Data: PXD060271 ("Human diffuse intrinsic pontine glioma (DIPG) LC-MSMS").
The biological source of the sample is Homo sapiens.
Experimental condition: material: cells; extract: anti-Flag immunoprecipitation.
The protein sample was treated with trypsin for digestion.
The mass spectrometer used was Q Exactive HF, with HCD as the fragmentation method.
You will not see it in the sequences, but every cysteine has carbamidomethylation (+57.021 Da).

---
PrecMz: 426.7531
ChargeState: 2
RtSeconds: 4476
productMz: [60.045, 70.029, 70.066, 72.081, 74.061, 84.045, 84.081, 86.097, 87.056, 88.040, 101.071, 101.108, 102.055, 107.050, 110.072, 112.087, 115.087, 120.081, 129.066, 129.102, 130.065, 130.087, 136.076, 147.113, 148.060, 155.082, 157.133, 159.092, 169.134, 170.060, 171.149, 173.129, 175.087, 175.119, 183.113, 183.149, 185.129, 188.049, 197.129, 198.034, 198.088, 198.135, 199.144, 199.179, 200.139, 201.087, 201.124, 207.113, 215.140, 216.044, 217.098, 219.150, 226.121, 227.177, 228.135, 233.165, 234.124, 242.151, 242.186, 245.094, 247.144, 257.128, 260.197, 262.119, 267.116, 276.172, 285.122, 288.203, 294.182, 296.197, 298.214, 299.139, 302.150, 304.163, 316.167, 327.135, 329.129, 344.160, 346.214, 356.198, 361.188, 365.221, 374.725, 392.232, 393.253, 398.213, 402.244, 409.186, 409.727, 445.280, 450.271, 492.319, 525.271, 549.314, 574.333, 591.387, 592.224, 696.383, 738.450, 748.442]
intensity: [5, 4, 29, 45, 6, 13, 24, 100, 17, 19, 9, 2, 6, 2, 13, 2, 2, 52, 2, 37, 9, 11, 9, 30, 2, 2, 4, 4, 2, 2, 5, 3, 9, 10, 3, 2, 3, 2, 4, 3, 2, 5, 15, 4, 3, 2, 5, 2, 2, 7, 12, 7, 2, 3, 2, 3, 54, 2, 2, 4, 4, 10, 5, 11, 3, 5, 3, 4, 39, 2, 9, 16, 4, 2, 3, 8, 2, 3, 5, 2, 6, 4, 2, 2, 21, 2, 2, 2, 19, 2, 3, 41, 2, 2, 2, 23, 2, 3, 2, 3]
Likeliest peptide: NFVVVFK (confidence 0.99)
Modifications: none
Calculated monoisotopic mass: 851.4905 Da
Error: +1.3 ppm
Protein match: Interferon-induced helicase C domain-containing protein 1 (IFIH1, Q9BYX4)
Organism: Homo sapiens
Observed mass: 851.492 Da
Assignments: 72.081 [V immonium], 84.081 [K-NH3 immonium], 87.056 [a1], 101.108 [K immonium], 120.081 [F immonium], 129.102 [y1-H2O], 130.087 [y1-NH3], 147.113 [y1], 234.124 [a2], 245.094 [b2-NH3], 262.119 [b2], 276.172 [y2-H2O], 294.182 [y2], 296.197 [y5++], 298.214 [int. VVV], 344.160 [b3-NH3], 346.214 [int. FVV], 361.188 [b3], 393.253 [y3], 445.280 [int. FVVV], 492.319 [y4], 591.387 [y5], 738.450 [y6]